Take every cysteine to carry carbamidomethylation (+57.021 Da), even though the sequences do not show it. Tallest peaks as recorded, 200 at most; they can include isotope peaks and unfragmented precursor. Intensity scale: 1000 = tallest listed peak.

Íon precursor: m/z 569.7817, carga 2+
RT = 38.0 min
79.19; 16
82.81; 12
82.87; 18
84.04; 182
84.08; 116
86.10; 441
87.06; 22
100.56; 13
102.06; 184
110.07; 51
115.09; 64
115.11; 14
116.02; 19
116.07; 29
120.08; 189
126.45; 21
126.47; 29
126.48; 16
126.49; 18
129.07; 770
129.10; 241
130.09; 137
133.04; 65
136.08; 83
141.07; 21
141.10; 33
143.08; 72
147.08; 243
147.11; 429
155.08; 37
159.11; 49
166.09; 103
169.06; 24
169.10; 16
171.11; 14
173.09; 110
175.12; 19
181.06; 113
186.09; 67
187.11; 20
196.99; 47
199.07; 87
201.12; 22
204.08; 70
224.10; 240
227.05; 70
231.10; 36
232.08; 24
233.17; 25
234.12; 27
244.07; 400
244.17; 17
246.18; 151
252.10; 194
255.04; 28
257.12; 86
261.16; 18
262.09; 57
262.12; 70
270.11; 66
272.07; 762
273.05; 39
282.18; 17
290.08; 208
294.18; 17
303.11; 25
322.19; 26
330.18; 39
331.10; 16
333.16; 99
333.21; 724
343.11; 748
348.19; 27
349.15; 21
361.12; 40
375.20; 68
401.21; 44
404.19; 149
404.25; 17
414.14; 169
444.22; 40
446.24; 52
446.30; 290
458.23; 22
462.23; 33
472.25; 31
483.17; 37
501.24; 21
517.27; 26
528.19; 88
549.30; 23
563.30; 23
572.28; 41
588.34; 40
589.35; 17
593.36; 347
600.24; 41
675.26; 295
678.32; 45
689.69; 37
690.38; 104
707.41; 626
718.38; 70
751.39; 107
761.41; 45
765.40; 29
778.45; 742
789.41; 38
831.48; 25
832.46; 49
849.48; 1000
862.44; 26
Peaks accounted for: 147.11 y1; 246.18 y2; 333.21 y3; 446.30 y4; 593.36 y5; 707.41 y6; 778.45 y7; 849.48 y8; 290.08 b2; 361.12 b3; 129.10 y1-H2O; 130.09 y1-NH3; 690.38 y6-NH3; 761.41 y7-NH3; 832.46 y8-NH3; 272.07 b2-H2O; 343.11 b3-H2O; 414.14 b4-H2O; 528.19 b5-H2O; 675.26 b6-H2O; 102.06 a1; 262.09 a2; 115.09 AA-CO internal; 143.08 AA internal; 159.11 SV-CO internal; 169.10 SV-H2O internal; 186.09 AN internal; 187.11 SV internal; 201.12 IS internal; 204.08 CA-CO internal; 232.08 CA internal; 233.17 FI-CO internal; 234.12 NF-CO internal; 257.12 AAN internal; 261.16 FI internal; 262.12 NF internal; 303.11 CAA internal; 330.18 FIS-H2O internal; 333.16 ANF internal; 348.19 FIS internal; 375.20 NFI internal; 404.19 AANF internal; 446.24 ANFI internal; 462.23 NFIS internal; 84.04 immonium E-H2O; 84.08 immonium K-NH3; 86.10 immonium L/I; 87.06 immonium N; 120.08 immonium F; 133.04 immonium C(cam)
Proposed sequence: ECAANFISVK
Posterior probability: 0.99
Modified residues: only the fixed ones; Elemental formula: C49H79N13O16S; Precursor error: +0.0 ppm; Intensity explained: 71%; Cleavages seen: 8 of 9; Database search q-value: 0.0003; Source protein: CDC48 protein (SMACR_00109, A0A8S8ZNS3); Species: Sordaria macrospora; Precursor neutral mass: 1137.549 Da

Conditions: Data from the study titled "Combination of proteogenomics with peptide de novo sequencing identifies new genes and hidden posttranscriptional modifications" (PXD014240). Species of origin: Sordaria macrospora. Sample conditions: strain: R19027 (wild type); genotype: wild type; genome: PRJNA391581; material: mycelium; time: 7 days; medium: BMM liquid medium; method: trypsin digestion, pH 8. Cleaved with trypsin.